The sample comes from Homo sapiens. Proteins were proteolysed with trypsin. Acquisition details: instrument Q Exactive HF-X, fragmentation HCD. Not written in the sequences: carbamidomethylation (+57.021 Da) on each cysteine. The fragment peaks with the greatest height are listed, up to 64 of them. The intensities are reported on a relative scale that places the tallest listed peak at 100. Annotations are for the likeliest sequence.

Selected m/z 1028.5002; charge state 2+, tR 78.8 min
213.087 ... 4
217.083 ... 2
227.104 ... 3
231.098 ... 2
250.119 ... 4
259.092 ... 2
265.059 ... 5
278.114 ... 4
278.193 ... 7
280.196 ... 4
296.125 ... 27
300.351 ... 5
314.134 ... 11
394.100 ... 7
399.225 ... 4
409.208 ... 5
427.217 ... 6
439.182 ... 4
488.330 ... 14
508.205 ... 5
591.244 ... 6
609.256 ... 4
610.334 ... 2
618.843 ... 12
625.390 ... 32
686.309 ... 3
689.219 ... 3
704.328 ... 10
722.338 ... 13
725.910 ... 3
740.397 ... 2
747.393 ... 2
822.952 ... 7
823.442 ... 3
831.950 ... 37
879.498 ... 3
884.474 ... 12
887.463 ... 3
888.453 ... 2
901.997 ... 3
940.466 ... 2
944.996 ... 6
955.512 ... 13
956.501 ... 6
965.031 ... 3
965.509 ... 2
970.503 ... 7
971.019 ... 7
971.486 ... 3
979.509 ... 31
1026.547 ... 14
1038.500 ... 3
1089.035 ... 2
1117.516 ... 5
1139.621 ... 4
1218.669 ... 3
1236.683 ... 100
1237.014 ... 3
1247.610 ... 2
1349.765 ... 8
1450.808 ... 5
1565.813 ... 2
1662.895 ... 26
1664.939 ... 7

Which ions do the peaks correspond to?
278.193 = y2, 488.330 = y4, 625.390 = y5, 884.474 = y8, 955.512 = y9, 1026.547 = y10, 1139.621 = y11, 1236.683 = y12, 618.843 = y12++, 1349.765 = y13, 1450.808 = y14, 725.910 = y14++, 1662.895 = y16, 831.950 = y16++, 944.996 = y18++, 265.059 = b2, 394.100 = b3, 1218.669 = y12-H2O, 610.334 = y12-NH3++, 822.952 = y16-H2O++, 823.442 = y16-NH3++, 887.463 = y17-H2O++, 296.125 = b3-H3PO4, 508.205 = b5-H3PO4, 609.256 = b6-H3PO4, 689.219 = b6-H2O, 722.338 = b7-H3PO4, 979.509 = p-H3PO4++, 213.087 = int. PD, 217.083 = int. DT, 227.104 = int. PE, 314.134 = int. PDT, 427.217 = int. PDTL, 439.182 = int. PEPD

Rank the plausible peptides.
S[Phospho]PEPDTLPLAAGSDHPLPR[Label:13C(6)] (99%)

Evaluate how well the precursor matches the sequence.
Computed m/z 1028.4958, giving +4.3 ppm error.

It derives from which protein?
F-box/LRR-repeat protein 19 (FBXL19, Q6PCT2), residues 408 to 426.